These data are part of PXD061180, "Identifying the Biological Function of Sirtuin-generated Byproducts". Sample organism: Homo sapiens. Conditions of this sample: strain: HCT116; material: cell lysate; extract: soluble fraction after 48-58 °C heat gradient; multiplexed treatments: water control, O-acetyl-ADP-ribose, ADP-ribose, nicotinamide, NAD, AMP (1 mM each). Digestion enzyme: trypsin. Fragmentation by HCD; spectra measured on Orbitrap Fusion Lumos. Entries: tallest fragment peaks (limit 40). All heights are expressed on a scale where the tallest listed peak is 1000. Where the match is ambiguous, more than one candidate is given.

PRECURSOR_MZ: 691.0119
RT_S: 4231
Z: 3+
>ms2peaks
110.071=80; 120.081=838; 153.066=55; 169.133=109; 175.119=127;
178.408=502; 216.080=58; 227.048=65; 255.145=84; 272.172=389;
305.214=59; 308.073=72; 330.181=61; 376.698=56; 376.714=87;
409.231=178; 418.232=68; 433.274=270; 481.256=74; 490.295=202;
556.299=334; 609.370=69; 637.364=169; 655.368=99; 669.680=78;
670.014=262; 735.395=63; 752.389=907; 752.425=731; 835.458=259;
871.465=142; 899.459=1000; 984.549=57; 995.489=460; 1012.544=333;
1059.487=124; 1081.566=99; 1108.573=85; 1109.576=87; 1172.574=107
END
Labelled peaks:
899.459	b5
752.389	b4
120.081	immonium F
752.425	y6
995.489	y8-CH4SO
272.172	y2
556.299	y4
1012.544	b6
433.274	b1
835.458	y7-CH4SO
490.295	b2
409.231	y3
637.364	b3
871.465	a5
175.119	y1
1059.487	y8
1172.574	b7
655.368	y5
1109.576	y9-CH4SO isotope
376.714	y6++
1108.573	y9-CH4SO
255.145	y2-NH3
110.071	immonium H
669.680	parent-CH4SO+++
481.256	internal-PVFH
308.073	internal-C(+57.02)M(+15.99)
609.370	a3
735.395	y6-NH3
305.214	intact tag
984.549	a6
What it could be:
- (+304.21)-QGFDFLC(+57.02)M(+15.99)PVFHPR [secure]
Mods: a TMTpro tag on the N-terminus, carbamidomethylation on C7 and oxidation on M8; Molecular formula: C89[13C]7H140N22[15N]2O23S2; Bond coverage: 13 of 13; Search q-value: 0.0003; Protein's organism: Homo sapiens; Neutral mass: 2070.014 Da; Residues the ladder does not order: none